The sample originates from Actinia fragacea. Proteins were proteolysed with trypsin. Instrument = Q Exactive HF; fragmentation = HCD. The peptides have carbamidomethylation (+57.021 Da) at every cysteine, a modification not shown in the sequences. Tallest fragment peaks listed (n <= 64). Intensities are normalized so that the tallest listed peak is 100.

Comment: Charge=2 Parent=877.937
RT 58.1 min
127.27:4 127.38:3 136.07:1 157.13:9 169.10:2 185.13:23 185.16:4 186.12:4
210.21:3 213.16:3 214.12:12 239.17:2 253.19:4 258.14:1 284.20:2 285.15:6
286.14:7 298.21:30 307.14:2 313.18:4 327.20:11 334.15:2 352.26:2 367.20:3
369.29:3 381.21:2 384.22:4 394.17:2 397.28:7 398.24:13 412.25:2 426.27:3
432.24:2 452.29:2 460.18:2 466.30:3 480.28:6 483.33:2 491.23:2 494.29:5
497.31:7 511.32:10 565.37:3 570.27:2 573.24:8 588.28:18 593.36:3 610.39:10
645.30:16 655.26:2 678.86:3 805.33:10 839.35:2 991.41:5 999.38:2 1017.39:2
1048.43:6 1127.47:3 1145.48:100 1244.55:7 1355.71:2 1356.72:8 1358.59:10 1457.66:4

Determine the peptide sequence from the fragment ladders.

The precursor has m/z 877.937 and charge 2+, which gives a neutral mass of 1753.859 Da.

For the y series, read from the C-terminus and start from water plus a proton (19.018):
y2 307.14: +288.12 = maybe C(+57.02) + K; order not shown
y3 394.17: +87.03 = S
y4 491.23: +97.06 = P
y5 588.28: +97.05 = P
y6 645.30: +57.02 = G
y7 805.33: +160.03 = C(+57.02)
y8 991.41: +186.08 = W
y9 1048.43: +57.02 = G
y10 1145.48: +97.05 = P
y11 1244.55: +99.07 = V
y12 1358.59: +114.04 = N
y13 1457.66: +99.07 = V
The gap from the last y ion to the whole peptide (MH+) is 297.21, which corresponds to a gap, not read here

b-ion series, N-terminus onward, starting at 1.007 (a proton):
b2 185.13: +184.12 = maybe A + L/I; order not shown
b3 298.21: +113.08 = L/I
b4 397.28: +99.07 = V
b5 511.32: +114.04 = N
b6 610.39: +99.07 = V

The steps fix <184.12>LVNVPGWCGPPS<288.12>, where a mass stands for residues that they leave open. Read L as L or I.

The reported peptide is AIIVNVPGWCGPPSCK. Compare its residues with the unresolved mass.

The gap of 184.12 is AI, calculated 184.121.
The gap of 288.12 is C[+57.0215]K, calculated 288.126.
The whole peptide comes to 1753.864 Da, against 1753.859 measured.

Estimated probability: 0.99
Assignments:
| m/z | ion |
|---|---|
| 157.13 | a2 |
| 185.13 | b2 |
| 185.16 | internal-IV-CO |
| 186.12 | internal-VN-CO |
| 213.16 | internal-IV |
| 214.12 | internal-VN |
| 298.21 | b3 |
| 307.14 | y2 |
| 313.18 | internal-VNV |
| 327.20 | internal-IVN |
| 369.29 | a4 |
| 394.17 | y3 |
| 397.28 | b4 |
| 426.27 | internal-IVNV |
| 483.33 | a5 |
| 491.23 | y4 |
| 494.29 | b5-NH3 |
| 511.32 | b5 |
| 570.27 | y5-H2O |
| 573.24 | y10^2 |
| 588.28 | y5 |
| 593.36 | b6-NH3 |
| 610.39 | b6 |
| 645.30 | y6 |
| 655.26 | internal-PGWCGP |
| 805.33 | y7 |
| 991.41 | y8 |
| 1048.43 | y9 |
| 1127.47 | y10-H2O |
| 1145.48 | y10 |
| 1244.55 | y11 |
| 1358.59 | y12 |
| 1457.66 | y13 |